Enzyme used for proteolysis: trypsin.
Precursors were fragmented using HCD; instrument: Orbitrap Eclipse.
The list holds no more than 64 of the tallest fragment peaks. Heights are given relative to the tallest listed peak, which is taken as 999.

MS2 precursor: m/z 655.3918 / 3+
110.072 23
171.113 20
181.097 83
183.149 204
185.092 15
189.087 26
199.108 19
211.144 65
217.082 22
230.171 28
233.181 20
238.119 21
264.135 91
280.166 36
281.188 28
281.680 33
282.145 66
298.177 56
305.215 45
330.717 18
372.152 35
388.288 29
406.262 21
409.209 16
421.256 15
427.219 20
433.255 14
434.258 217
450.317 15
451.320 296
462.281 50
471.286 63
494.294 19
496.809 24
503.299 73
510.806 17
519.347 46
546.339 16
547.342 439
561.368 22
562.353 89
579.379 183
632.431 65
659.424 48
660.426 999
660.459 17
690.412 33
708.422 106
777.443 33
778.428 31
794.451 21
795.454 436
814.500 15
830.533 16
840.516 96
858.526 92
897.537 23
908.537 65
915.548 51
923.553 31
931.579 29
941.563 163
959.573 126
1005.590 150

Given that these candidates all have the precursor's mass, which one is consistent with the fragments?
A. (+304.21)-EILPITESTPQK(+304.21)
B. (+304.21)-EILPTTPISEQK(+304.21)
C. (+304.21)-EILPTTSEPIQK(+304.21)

B, sequence (+304.21)-EILPTTPISEQK(+304.21). Matched b and y ions stand at 5 for A, 12 for B and 9 for C.

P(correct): 0.99
Peak annotations: 171.113: PT-28 internal; 181.097: PT-18 internal; 183.149: LP-28 internal; 189.087: SE-28 internal; 199.108: PT internal; 211.144: LP internal; 217.082: SE internal; 280.166: PIS-18 internal; 281.680: y2-17(2+); 298.177: PIS internal; 305.215: intact tag; 406.262: a1; 427.219: PISE internal; 434.258: b1; 451.320: y1; 494.294: y6-18(2+); 503.299: y6(2+); 519.347: a2; 547.342: b2; 561.368: y2-18; 562.353: y2-17; 579.379: y2; 632.431: a3; 660.426: b3; 690.412: y3-18; 708.422: y3; 777.443: y4-18; 778.428: y4-17; 795.454: y4; 830.533: a5; 840.516: b5-18; 858.526: b5; 908.537: y5; 931.579: a6; 941.563: b6-18; 959.573: b6; 1005.590: y6